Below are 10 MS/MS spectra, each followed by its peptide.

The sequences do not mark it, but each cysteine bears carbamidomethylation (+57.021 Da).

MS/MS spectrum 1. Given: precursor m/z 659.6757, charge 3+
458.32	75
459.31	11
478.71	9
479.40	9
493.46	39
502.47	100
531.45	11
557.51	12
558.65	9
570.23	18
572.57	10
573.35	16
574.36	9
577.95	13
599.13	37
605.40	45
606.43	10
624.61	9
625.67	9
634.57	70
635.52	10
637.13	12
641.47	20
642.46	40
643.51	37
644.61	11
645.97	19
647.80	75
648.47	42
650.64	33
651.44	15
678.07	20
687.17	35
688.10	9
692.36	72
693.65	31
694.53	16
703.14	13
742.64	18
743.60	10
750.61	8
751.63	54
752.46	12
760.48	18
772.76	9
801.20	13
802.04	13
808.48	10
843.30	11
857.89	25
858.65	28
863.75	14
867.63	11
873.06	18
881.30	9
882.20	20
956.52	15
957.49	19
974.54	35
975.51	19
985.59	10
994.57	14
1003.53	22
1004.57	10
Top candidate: IMNTLNSSLPTISFPADR (probable)
Modified residues: none
Matched intensity: 43%
Cleavages seen: 6 of 17
Precursor neutral mass: 1976.005 Da
Explained peaks: 458.32 y_4 | 459.31 y_4 isotope | 502.47 y_9++ | 573.35 b_5 | 605.40 y_5 | 606.43 y_5 isotope | 634.57 b_12-H2O++ | 645.97 y_12++ | 687.17 b_13++ | 692.36 y_6 | 703.14 y_13++ | 751.63 b_14-H2O++ | 760.48 b_14++ | 956.52 b_9-H2O | 974.54 b_9 | 975.51 b_9 isotope | 1003.53 y_9 | 1004.57 y_9 isotope

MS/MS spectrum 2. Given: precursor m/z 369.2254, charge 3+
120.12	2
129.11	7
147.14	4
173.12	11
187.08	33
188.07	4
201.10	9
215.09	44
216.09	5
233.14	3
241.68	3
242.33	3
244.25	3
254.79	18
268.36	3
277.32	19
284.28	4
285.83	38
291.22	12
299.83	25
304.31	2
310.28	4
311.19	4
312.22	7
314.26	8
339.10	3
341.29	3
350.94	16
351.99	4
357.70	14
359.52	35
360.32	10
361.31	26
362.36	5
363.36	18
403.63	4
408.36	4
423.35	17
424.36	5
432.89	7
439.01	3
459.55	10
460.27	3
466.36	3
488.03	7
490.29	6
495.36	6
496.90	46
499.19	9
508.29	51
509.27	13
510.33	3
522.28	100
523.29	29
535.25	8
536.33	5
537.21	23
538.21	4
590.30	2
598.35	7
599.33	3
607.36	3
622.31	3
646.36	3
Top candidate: LKEQVFTIK (secure)
Modified residues: none
Matched intensity: 29%
Cleavages seen: 5 of 8
Precursor neutral mass: 1104.654 Da
Explained peaks: 120.12 immonium F | 147.14 y_1 | 254.79 y_4++ | 299.83 b_5++ | 361.31 y_3 | 362.36 y_3 isotope | 363.36 prec-H2O+++ | 496.90 y_8++ | 499.19 b_4 | 508.29 y_4 | 509.27 y_4 isotope | 598.35 b_5 | 599.33 b_5 isotope | 607.36 y_5

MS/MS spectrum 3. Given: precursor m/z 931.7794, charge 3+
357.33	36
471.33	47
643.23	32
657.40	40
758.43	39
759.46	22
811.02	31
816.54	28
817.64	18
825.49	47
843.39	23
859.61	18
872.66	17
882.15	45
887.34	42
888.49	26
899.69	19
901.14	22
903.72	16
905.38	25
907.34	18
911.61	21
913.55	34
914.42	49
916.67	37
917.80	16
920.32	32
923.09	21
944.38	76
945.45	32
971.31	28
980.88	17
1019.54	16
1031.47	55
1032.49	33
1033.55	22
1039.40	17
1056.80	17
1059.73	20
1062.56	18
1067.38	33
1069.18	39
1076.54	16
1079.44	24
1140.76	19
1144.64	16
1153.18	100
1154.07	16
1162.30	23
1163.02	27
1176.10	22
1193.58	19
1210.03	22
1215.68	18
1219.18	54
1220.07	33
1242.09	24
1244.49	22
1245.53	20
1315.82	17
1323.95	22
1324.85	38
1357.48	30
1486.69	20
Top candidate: ETDPAETVQSWIEYLSGETWNPLK (secure)
Modified residues: none
Matched intensity: 62%
Cleavages seen: 16 of 23
Protein match: Golgi phosphoprotein 3 (CGI_10003477, K1QHN9)
Precursor neutral mass: 2792.316 Da
Explained peaks: 357.33 y_3 | 471.33 y_4 | 643.23 b_6 | 657.40 y_5 | 758.43 y_6 | 759.46 y_6 isotope | 816.54 b_14-H2O++ | 825.49 b_14++ | 843.39 b_8 | 859.61 y_14-H2O++ | 882.15 b_15++ | 887.34 y_7 | 888.49 y_7 isotope | 916.67 b_16-H2O++ | 944.38 y_8 | 945.45 y_8 isotope | 971.31 b_9 | 1031.47 y_9 | 1032.49 y_9 isotope | 1069.18 b_19++ | 1076.54 y_18++ | 1140.76 y_19++ | 1144.64 y_10 | 1153.18 b_20-H2O++ | 1162.30 b_20++ | 1176.10 y_20++ | 1210.03 b_21-H2O++ | 1215.68 y_21-H2O++ | 1219.18 b_21++ | 1244.49 b_11 | 1245.53 b_11 isotope | 1323.95 b_23++ or y_23-H2O++ | 1357.48 b_12 | 1486.69 b_13

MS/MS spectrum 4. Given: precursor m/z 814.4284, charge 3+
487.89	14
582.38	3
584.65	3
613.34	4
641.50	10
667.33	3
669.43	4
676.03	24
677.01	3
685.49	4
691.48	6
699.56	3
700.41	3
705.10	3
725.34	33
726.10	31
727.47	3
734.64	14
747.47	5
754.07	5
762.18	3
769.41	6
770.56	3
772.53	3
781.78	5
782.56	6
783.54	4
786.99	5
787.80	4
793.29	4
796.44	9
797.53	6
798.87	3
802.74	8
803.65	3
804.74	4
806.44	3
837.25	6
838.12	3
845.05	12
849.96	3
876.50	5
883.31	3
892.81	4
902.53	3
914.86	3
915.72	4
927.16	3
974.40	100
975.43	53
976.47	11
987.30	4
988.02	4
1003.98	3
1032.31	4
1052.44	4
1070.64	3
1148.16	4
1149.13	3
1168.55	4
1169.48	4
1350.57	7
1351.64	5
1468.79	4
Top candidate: LETGLVGVNEGVISVPDAPFGGWK (probable)
Modified residues: none
Matched intensity: 52%
Cleavages seen: 6 of 23
Precursor neutral mass: 2440.263 Da
Explained peaks: 487.89 y_9++ | 613.34 b_6 | 641.50 b_13++ | 676.03 b_14-H2O++ | 725.34 b_15-H2O++ | 734.64 b_15++ | 769.41 b_8 | 770.56 b_8 isotope | 974.40 y_9 | 975.43 y_9 isotope | 1148.16 b_23++ | 1168.55 b_12

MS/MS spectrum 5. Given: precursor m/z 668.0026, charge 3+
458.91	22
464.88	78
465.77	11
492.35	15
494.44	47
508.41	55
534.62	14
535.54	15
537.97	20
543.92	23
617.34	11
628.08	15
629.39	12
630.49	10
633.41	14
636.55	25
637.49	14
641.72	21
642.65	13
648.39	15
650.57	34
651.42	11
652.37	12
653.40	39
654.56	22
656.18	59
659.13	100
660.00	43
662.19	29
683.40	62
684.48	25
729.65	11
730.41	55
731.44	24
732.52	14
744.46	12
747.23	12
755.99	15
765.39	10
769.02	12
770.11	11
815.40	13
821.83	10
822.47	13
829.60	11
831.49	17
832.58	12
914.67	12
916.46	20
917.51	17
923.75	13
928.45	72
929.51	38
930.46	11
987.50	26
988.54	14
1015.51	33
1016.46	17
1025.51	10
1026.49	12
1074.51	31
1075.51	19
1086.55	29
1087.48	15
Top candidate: RPAEYLWASPSDHFGLR (secure)
Modified residues: none
Matched intensity: 51%
Cleavages seen: 10 of 16
Precursor neutral mass: 2000.986 Da
Explained peaks: 458.91 b_7++ | 464.88 y_8++ | 492.35 y_4 | 494.44 b_8++ | 508.41 y_9++ | 537.97 b_9++ | 543.92 y_10++ | 617.34 b_5 | 629.39 y_5 | 662.19 prec-H2O+++ | 730.41 b_6 | 731.44 b_6 isotope | 744.46 y_6 | 755.99 b_13++ | 829.60 b_14++ | 831.49 y_7 | 914.67 b_16++ or y_16-H2O++ | 916.46 b_7 | 928.45 y_8 | 929.51 y_8 isotope | 987.50 b_8 | 988.54 b_8 isotope | 1015.51 y_9 | 1016.46 y_9 isotope | 1074.51 b_9 | 1075.51 b_9 isotope | 1086.55 y_10 | 1087.48 y_10 isotope

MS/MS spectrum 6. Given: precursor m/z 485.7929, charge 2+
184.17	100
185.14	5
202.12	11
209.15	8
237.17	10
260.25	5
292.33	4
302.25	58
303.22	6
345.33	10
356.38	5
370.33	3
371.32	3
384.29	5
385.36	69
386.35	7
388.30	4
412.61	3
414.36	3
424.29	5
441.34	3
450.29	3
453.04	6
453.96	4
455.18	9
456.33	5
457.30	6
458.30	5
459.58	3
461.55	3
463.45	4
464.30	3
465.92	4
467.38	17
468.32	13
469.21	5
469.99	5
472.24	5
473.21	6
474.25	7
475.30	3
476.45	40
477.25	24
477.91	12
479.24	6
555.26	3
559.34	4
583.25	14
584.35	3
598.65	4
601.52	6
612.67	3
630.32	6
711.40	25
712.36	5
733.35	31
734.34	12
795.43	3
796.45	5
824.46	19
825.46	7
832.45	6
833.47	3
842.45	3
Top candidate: RLNAQQLK (probable)
Modified residues: none
Matched intensity: 20%
Cleavages seen: 5 of 7
Precursor neutral mass: 969.571 Da
Explained peaks: 260.25 y_2 | 384.29 b_3 | 388.30 y_3 | 455.18 b_4 | 476.45 prec-H2O++ | 583.25 b_5 | 584.35 b_5 isotope | 711.40 b_6 | 712.36 b_6 isotope | 824.46 b_7 | 825.46 b_7 isotope

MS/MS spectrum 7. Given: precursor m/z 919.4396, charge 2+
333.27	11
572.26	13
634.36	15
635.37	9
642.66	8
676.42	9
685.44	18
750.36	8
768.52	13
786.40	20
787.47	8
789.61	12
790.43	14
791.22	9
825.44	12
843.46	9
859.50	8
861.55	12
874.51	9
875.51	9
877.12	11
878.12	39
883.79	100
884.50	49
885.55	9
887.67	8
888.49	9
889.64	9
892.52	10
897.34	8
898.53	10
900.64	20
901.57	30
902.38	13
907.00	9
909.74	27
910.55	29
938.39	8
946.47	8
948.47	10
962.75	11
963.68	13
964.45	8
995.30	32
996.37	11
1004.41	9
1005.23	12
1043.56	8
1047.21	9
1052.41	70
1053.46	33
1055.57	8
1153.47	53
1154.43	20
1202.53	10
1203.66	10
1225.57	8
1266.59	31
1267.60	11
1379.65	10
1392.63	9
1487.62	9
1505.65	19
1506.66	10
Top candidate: TDLEILTGGDM[Oxidation]TEIGEK (secure)
Modified residues: oxidation on M11
Matched intensity: 43%
Cleavages seen: 9 of 16
Precursor neutral mass: 1836.865 Da
Explained peaks: 333.27 y_3 | 572.26 b_5 | 676.42 y_6 | 685.44 b_6 | 786.40 b_7 | 787.47 b_7 isotope | 825.44 b_8-H2O | 843.46 b_8 | 910.55 prec-H2O++ | 938.39 y_8 | 995.30 y_9 | 996.37 y_9 isotope | 1052.41 y_10 | 1053.46 y_10 isotope | 1153.47 y_11 | 1154.43 y_11 isotope | 1266.59 y_12 | 1267.60 y_12 isotope | 1379.65 y_13 | 1392.63 b_13 | 1487.62 b_14-H2O | 1505.65 b_14 | 1506.66 b_14 isotope

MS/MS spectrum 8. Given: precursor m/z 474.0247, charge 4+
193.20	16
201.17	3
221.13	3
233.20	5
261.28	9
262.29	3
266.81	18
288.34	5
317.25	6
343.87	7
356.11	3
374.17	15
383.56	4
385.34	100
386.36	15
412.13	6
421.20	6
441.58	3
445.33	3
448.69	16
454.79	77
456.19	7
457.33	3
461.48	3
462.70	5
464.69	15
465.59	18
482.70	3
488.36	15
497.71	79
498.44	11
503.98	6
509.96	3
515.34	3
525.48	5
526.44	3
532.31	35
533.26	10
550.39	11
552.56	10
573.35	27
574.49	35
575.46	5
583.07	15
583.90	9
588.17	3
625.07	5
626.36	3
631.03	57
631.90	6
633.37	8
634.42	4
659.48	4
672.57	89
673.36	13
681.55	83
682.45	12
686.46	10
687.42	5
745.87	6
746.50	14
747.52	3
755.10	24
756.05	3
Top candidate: IIKPANHMIEITFPIR (secure)
Modified residues: none
Matched intensity: 59%
Cleavages seen: 6 of 15
Protein match: glutamate dehydrogenase [NAD(P)(+)] (CGI_10017227, K1QRQ2)
Precursor neutral mass: 1892.070 Da
Explained peaks: 193.20 y_3++ | 266.81 y_4++ | 288.34 y_2 | 385.34 y_3 | 386.36 y_3 isotope | 454.79 b_12+++ | 509.96 b_9++ | 532.31 y_4 | 533.26 y_4 isotope | 574.49 b_10++ | 631.03 b_11++ | 633.37 y_5 | 634.42 y_5 isotope | 672.57 b_12-H2O++ | 681.55 b_12++ | 746.50 y_6 | 747.52 y_6 isotope | 755.10 b_13++

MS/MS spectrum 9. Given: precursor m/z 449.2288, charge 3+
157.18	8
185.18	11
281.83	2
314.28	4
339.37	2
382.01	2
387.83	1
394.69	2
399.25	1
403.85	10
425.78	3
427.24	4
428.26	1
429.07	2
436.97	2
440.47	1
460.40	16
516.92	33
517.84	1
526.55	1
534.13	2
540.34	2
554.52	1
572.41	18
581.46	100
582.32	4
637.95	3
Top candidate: ALELLEDYHSR (secure)
Modified residues: none
Matched intensity: 87%
Cleavages seen: 8 of 10
Precursor neutral mass: 1344.665 Da
Explained peaks: 185.18 b_2 | 281.83 y_4++ | 314.28 b_3 | 339.37 y_5++ | 399.25 y_3 | 403.85 y_6++ | 427.24 b_4 | 428.26 b_4 isotope | 460.40 y_7++ | 516.92 y_8++ | 540.34 b_5 | 572.41 y_9-H2O++ | 581.46 y_9++ | 637.95 y_10++

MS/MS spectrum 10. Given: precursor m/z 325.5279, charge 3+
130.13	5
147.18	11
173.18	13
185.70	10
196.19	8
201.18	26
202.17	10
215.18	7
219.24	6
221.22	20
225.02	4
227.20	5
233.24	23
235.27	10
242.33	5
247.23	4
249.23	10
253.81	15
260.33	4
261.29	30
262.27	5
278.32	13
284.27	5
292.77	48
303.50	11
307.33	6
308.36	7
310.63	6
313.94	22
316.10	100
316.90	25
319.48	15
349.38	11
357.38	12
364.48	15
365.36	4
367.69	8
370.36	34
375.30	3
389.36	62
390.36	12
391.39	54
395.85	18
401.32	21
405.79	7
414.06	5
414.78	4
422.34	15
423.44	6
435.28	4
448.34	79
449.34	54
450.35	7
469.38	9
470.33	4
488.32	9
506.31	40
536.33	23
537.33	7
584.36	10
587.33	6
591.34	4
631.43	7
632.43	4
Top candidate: KLQVDLMK (secure)
Modified residues: none
Matched intensity: 30%
Cleavages seen: 6 of 7
Precursor neutral mass: 973.562 Da
Explained peaks: 147.18 y_1 | 185.70 b_3++ | 235.27 b_4++ | 242.33 b_2 | 253.81 y_4++ | 261.29 y_2-NH3 | 278.32 y_2 | 292.77 b_5++ | 303.50 y_5++ | 349.38 b_6++ | 370.36 b_3 | 391.39 y_3 | 469.38 b_4 | 470.33 b_4 isotope | 506.31 y_4 | 584.36 b_5

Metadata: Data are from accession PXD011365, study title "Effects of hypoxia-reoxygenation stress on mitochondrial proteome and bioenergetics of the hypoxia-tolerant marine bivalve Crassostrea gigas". Sampled organism(s): Magallana gigas. The digest was prepared with trypsin. Fragment m/z values are accurate only to about 0.5.